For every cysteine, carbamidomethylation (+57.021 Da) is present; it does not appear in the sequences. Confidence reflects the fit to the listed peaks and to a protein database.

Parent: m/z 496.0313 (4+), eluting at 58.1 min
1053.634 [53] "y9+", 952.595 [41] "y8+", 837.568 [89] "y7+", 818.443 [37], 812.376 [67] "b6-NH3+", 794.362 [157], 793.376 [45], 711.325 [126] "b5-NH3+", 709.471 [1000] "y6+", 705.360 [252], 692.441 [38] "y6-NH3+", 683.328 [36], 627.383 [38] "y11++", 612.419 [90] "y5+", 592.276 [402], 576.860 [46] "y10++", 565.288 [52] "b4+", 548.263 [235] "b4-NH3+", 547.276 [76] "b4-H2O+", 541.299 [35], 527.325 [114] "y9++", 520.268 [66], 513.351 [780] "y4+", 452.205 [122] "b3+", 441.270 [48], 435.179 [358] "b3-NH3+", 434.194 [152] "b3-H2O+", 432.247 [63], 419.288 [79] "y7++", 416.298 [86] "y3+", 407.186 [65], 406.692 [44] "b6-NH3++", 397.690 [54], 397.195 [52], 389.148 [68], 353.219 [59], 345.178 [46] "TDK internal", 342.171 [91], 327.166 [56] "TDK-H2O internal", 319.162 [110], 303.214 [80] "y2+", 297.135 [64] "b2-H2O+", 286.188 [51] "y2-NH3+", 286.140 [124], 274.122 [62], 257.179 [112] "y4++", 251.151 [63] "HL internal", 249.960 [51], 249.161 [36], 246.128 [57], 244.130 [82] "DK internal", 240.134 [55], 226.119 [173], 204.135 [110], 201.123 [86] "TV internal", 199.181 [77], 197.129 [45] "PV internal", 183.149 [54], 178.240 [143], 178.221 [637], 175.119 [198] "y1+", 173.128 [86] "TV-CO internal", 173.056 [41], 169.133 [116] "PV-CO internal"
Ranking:
- QWHLYTVTDKPVPIKR: 99%
Mods: none
Elemental formula: C93H145N25O23
Backbone bonds with an ion: 13 of 15
Neutral mass: 1980.096 Da

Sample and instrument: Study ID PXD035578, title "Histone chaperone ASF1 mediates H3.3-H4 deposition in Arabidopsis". The material is from Arabidopsis thaliana. The sample: strain: Col-0; method: IP-MS, 140 min gradient, Orbitrap. Proteolytic enzyme: trypsin. Tandem mass spectra were obtained by HCD.